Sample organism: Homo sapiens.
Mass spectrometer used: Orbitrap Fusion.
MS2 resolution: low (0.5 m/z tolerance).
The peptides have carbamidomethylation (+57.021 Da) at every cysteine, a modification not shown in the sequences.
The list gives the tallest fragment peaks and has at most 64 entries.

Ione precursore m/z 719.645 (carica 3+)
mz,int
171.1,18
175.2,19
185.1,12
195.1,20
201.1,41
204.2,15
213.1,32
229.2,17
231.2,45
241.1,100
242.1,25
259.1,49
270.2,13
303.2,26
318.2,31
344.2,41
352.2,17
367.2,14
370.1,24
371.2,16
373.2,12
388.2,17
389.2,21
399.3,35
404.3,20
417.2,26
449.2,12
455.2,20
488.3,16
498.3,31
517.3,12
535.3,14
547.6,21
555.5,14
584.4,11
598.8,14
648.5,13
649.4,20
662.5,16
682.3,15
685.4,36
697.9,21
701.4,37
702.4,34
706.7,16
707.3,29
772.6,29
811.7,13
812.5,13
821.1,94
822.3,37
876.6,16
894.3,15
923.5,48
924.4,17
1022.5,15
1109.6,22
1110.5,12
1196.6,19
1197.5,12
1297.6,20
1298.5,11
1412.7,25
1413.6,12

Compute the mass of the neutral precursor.
That works out to 2155.913 Da: (m/z − 1.00728) × 3.

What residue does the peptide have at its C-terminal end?
K, lysine.

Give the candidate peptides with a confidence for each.
EEEEPMDTSSVTHTEHYK[Label:13C(6)15N(2)] [firm]

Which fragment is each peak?
| m/z | ion |
|---|---|
| 231.2 | a2 |
| 241.1 | b2-18 |
| 259.1 | b2 |
| 318.2 | y2 |
| 370.1 | b3-18 |
| 388.2 | b3 |
| 455.2 | y3 |
| 517.3 | b4 |
| 547.6 | y14^3 |
| 555.5 | y9^2 |
| 584.4 | y4 |
| 598.8 | y10^2 |
| 649.4 | y11^2 |
| 685.4 | y5 |
| 697.9 | y12-18^2 |
| 707.3 | y12^2 |
| 772.6 | y13^2 |
| 821.1 | y14^2 |
| 876.6 | y15-18^2 |
| 923.5 | y7 |
| 924.4 | y7 M+1 |
| 1022.5 | y8 |
| 1109.6 | y9 |
| 1110.5 | y9 M+1 |
| 1196.6 | y10 |
| 1197.5 | y10 M+1 |
| 1297.6 | y11 |
| 1298.5 | y11 M+1 |
| 1412.7 | y12 |
| 1413.6 | y12 M+1 |

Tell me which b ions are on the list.
b2, b3 and b4.

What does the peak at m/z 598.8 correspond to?
At m/z 598.8: y10^2, corresponding to the last 10 residues (SSVTHTEHYK), charge 2+.